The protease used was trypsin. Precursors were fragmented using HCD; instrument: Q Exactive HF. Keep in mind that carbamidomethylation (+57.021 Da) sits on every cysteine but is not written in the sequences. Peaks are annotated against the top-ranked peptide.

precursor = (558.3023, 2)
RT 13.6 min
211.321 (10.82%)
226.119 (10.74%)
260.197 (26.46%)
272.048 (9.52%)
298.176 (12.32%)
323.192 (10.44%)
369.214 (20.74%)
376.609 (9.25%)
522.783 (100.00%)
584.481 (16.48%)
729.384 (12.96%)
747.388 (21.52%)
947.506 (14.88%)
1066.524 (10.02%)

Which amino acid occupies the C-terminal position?
Lysine, written K.

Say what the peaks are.
260.20: y2 +IK, 747.39: y6, 947.51: y7 +K(+72.02), 522.78: y8++ +P, 369.21: b3 +APK(+72.02), 729.38: y6-H2O, 298.18: internal PK(+72.02)

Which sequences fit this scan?
APK(+72.02)QTEEIK (confidence 0.90)